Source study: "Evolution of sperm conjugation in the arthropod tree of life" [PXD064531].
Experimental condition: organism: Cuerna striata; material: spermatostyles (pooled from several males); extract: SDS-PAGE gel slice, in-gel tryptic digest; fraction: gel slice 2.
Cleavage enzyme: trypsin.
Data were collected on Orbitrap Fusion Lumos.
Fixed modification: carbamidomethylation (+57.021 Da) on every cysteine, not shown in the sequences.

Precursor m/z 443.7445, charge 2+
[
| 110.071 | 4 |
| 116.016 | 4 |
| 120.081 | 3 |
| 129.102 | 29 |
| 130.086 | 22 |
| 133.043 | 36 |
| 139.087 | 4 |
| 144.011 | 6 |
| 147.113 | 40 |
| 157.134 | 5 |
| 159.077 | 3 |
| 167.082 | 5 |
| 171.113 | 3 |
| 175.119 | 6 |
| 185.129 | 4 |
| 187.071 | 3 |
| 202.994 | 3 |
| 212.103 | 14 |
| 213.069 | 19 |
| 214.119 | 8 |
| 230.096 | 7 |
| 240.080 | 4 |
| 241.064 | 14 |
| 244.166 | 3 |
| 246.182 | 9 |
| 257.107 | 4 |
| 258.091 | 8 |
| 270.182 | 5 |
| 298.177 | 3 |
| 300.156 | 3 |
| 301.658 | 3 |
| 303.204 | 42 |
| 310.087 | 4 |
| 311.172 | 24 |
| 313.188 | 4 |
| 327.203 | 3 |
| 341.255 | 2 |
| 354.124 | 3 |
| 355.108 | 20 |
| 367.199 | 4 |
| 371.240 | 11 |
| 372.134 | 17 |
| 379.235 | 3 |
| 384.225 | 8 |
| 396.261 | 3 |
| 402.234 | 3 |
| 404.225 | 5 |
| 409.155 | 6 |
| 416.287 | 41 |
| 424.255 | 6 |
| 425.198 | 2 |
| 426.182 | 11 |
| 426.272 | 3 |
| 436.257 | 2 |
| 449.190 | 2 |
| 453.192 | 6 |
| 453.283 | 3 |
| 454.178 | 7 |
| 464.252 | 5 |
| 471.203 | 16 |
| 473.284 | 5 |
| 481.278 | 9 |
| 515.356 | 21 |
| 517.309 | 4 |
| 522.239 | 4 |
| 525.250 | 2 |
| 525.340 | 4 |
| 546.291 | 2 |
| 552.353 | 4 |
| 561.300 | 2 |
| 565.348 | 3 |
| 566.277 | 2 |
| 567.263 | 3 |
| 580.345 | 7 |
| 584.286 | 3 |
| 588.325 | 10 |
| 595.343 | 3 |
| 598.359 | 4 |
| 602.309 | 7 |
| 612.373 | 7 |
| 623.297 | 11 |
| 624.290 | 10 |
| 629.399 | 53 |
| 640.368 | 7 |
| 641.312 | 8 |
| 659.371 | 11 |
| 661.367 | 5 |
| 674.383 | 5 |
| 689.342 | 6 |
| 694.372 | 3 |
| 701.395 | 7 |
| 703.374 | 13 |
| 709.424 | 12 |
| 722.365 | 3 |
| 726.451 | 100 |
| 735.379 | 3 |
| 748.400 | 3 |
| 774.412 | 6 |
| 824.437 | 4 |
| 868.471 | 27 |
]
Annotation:
mz,ion
147.113,y1 +K
246.182,y2 +V
303.204,y3 +G
416.287,y4 +I
515.356,y5 +V
629.399,y6 +N
726.451,y7 +P
258.091,b2 +CP
372.134,b3 +N
471.203,b4 +V
584.286,b5 +I
641.312,b6 +G
129.102,y1-18
130.086,y1-17
612.373,y6-17
709.424,y7-17
240.080,b2-18
354.124,b3-18
355.108,b3-17
453.192,b4-18
454.178,b4-17
566.277,b5-18
567.263,b5-17
623.297,b6-18
722.365,b7-18
133.043,a1
230.096,a2
171.113,internal IG
212.103,internal PN
214.119,internal NV
270.182,internal VIG
311.172,internal PNV
327.203,internal NVI
384.225,internal NVIG
424.255,internal PNVI
481.278,internal PNVIG
580.345,internal PNVIGV
Putative peptide: CPNVIGVK (very strong)
PTMs: only the fixed ones; Theoretical neutral mass: 885.4742 Da; Error: +0.3 ppm; Matched intensity: 65%; Cleavages seen: 7 of 7; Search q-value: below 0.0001; Order not shown by the fragments: none